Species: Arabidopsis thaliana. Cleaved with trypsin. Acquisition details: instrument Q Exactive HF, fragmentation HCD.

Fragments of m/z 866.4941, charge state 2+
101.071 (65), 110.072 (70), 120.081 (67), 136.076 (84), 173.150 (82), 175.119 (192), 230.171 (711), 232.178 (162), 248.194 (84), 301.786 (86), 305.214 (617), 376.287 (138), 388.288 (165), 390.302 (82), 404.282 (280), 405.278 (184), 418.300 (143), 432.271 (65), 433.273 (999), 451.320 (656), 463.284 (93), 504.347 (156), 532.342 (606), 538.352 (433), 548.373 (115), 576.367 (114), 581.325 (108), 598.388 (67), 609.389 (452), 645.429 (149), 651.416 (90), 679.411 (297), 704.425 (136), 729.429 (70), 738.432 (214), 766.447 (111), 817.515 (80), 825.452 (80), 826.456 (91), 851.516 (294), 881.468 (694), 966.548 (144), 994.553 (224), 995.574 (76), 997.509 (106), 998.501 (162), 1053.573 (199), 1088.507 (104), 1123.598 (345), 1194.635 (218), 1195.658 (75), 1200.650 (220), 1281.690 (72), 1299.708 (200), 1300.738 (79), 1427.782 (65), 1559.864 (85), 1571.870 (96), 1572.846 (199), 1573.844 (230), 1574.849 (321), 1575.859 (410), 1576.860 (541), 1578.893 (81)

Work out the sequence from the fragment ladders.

Precursor m/z 866.4941 at 2+ works out to 1730.974 Da neutral mass.

Reading the y ions from the C-terminus, with water plus a proton (19.018) as the start:
y1 451.320: +432.302 = K(+304.21)
y2 538.352: +87.032 = S
y3 609.389: +71.037 = A
y4 738.432: +129.043 = E
y5 851.516: +113.084 = L/I
y6 966.548: +115.032 = D
y7 1053.573: +87.025 = S
y8 1200.650: +147.077 = F
y9 1299.708: +99.058 = V
From the last y ion to the intact peptide (MH+): 432.27 = Q with the terminal +304.21

b series read N-terminus first; origin at a proton (1.007):
b1 433.273: +432.266 = Q with the terminal +304.21
b2 532.342: +99.069 = V
b3 679.411: +147.069 = F
b4 766.447: +87.036 = S
b5 881.468: +115.021 = D
b6 994.553: +113.085 = L/I
b7 1123.598: +129.045 = E
b8 1194.635: +71.037 = A
From the last b ion to the whole peptide (MH+ - H2O): 519.34 = a gap that could be K(+304.21) + S

The matched peptide is [+304.2071]-QVFSDLEASK[+304.2071], calculated mass 1730.970 Da. The mass differences alone cannot distinguish L from I.

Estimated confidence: very strong, 99%
Identified fragments: [(433.273, "b1"), (881.468, "b5"), (451.320, "y1"), (305.214, "whole tag"), (532.342, "b2"), (609.389, "y3"), (538.352, "y2"), (1123.598, "b7"), (679.411, "b3"), (851.516, "y5"), (994.553, "b6"), (1200.650, "y8"), (1194.635, "b8"), (738.432, "y4"), (1299.708, "y9"), (1053.573, "y7"), (405.278, "a1"), (504.347, "a2"), (966.548, "y6"), (766.447, "b4"), (651.416, "a3"), (1281.690, "y9-H2O"), (120.081, "F immonium"), (101.071, "Q immonium")]